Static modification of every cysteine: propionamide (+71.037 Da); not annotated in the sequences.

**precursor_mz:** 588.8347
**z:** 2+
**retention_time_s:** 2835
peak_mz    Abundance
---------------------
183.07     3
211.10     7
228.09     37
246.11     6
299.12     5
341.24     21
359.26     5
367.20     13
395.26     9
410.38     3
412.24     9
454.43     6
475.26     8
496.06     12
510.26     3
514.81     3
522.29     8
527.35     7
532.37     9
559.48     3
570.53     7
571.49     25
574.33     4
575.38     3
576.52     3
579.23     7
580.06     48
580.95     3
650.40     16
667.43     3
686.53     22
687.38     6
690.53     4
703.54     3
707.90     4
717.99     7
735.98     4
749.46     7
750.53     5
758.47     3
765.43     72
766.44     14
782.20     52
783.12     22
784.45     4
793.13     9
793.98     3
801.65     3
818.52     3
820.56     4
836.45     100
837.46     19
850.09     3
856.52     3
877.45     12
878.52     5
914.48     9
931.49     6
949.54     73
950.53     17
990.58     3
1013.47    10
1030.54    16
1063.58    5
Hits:
1) LNLADQYLVK (0.99)
Precursor mass error: -0.2 ppm
Cleavages seen: 9 of 9
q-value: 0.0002
Residues the ladder does not order: none
Assignments: 836.45 y7, 949.54 y8, 765.43 y6, 580.06 prec-18^2, 228.09 b2, 341.24 b3, 837.46 y7+i, 950.53 y8+i, 650.40 y5, 1030.54 b9, 766.44 y6+i, 1013.47 b9-17, 532.37 y9^2, 914.48 b8-17, 412.24 b4, 395.26 b4-17, 475.26 y8^2, 522.29 y4, 527.35 b5, 211.10 b2-17, 246.11 y2, 1063.58 y9, 359.26 y3, 510.26 b5-17

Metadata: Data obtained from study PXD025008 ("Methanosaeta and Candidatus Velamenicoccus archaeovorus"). The sample: run type: fraction series; organism: Methanosaeta and Candidatus Velamenicoccus archaeovorus (enrichment culture); material: cells; medium: methanogenic medium with limonene as carbon source; extract: 10 000 S pellet (10kS cells); fraction: gel slice 02. Peptides were generated by digestion with trypsin. The instrument in this experiment was LTQ Orbitrap Velos; ions were fragmented by CID. Expect fragment mass errors of up to 0.5 m/z.